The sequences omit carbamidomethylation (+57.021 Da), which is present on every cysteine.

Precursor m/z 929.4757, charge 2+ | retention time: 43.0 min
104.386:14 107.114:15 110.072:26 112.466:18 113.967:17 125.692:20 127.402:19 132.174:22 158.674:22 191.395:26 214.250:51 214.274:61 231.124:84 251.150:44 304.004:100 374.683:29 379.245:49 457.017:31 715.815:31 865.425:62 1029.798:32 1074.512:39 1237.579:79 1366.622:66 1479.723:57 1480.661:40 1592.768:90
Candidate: KHLLEYDDVANEQRK (0.90)
Formula: C80H128N24O27; Monoisotopic mass: 1856.9381 Da; Explained intensity: 45%; Protein: Protein translocase subunit SecA (secA, A0AAI8MM41); Neutral mass: 1856.937 Da
Assigned peaks:
104.386 14 ?
107.114 15 ?
110.072 26 imm(H)
112.466 18 ?
113.967 17 ?
125.692 20 ?
127.402 19 ?
132.174 22 ?
158.674 22 ?
191.395 26 ?
214.250 51 ?
214.274 61 ?
231.124 84 ?
251.150 44 internal HL
304.004 100 ?
374.683 29 ?
379.245 49 b3
457.017 31 ?
715.815 31 ?
865.425 62 y14^2+
1029.798 32 ?
1074.512 39 y9
1237.579 79 y10
1366.622 66 y11
1479.723 57 y12
1480.661 40 ?
1592.768 90 y13

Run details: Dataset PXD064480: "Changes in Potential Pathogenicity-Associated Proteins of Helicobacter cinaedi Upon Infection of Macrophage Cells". This sample is of Helicobacter cinaedi CCUG 18818 = ATCC BAA-847 origin. Enzymatic digestion was performed using trypsin. Instrument of acquisition: Q Exactive HF.